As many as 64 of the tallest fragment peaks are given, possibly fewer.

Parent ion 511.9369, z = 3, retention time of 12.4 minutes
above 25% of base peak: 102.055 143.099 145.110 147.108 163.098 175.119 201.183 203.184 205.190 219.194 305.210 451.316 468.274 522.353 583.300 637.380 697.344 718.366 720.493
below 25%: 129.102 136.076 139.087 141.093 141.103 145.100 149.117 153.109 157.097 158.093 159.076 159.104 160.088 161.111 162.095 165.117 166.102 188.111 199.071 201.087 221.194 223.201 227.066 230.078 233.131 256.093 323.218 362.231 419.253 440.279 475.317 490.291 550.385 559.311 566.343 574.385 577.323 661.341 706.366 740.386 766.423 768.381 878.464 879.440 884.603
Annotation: 102.055 imm E | 136.076 imm Y | 305.210 tag ion | 440.279 a1 | 451.316 y1 | 468.274 b1 | 522.353 y2 | 583.300 b2 | 637.380 y3 | 697.344 b3 | 740.386 a4 | 766.423 y4 | 768.381 b4
Call: [iTRAQ8plex]-YDNAEDAK[iTRAQ8plex]
How sure: almost certain, 99%
Alternatives: n/a
Formula: C52[13C]14H104N16[15N]2O23; Share of listed intensity explained: 32%; Backbone bonds with an ion: 7 of 7; Observed mass: 1532.789 Da; Residues the ladder does not order: none

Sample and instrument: This one is from Acanthochromis polyacanthus. Experimental condition: material: whole brain; time: juvenile, 5 weeks old; extract: protein, tryptic peptides, SCX fractionated; mixed channels: control and elevated CO2 (short-term, long-term, inter-generational) for sensitive and tolerant parental phenotypes. The digesting enzyme was trypsin. Instrument of acquisition: Q Exactive HF.